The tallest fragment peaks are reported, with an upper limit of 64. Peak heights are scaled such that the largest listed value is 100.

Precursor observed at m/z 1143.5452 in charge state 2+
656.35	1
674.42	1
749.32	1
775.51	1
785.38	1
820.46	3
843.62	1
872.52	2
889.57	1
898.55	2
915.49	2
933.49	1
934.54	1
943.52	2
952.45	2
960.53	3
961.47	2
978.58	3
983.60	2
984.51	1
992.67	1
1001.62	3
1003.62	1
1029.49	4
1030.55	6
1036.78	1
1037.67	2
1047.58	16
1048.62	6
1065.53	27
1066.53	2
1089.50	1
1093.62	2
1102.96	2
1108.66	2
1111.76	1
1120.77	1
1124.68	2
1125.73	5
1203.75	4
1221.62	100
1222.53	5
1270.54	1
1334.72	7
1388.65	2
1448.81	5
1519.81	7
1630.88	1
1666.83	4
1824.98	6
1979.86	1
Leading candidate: M(ox)SGAVGTFANIPPEIESYVC(cam)K (confident, 99%)
Modifications: oxidation on M1 and carbamidomethylation on C20
Calculated monoisotopic mass: 2285.0708 Da
Precursor error: +2.2 ppm
Bond coverage: 9 of 20
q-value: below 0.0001
Order taken from the database: M1-V5, G6-T7, P12-E14, S17-K21
Peak assignments:
656.35	1 = y5
674.42	1 = ?
749.32	1 = ?
775.51	1 = ?
785.38	1 = y6
820.46	3 = b9-H2O
843.62	1 = ?
872.52	2 = ?
889.57	1 = ?
898.55	2 = y7
915.49	2 = ?
933.49	1 = ?
934.54	1 = ?
943.52	2 = ?
952.45	2 = b10
960.53	3 = ?
961.47	2 = ?
978.58	3 = ?
983.60	2 = ?
984.51	1 = ?
992.67	1 = ?
1001.62	3 = ?
1003.62	1 = ?
1029.49	4 = ?
1030.55	6 = ?
1036.78	1 = ?
1037.67	2 = ?
1047.58	16 = b11-H2O
1048.62	6 = ?
1065.53	27 = b11
1066.53	2 = b11 M+1
1089.50	1 = ?
1093.62	2 = ?
1102.96	2 = ?
1108.66	2 = ?
1111.76	1 = ?
1120.77	1 = ?
1124.68	2 = ?
1125.73	5 = ?
1203.75	4 = y10-H2O
1221.62	100 = y10
1222.53	5 = y10 M+1
1270.54	1 = ?
1334.72	7 = y11
1388.65	2 = ?
1448.81	5 = y12
1519.81	7 = y13
1630.88	1 = b16
1666.83	4 = y14
1824.98	6 = y16
1979.86	1 = ?

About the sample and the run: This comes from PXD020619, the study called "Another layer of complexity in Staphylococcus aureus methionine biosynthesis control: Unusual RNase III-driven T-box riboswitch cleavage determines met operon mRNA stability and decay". Origin (species): Staphylococcus aureus subsp. aureus str. Newman. Digestion was done with trypsin. Ion dissociation was performed by CID. MS2 resolution: low (0.5 m/z tolerance).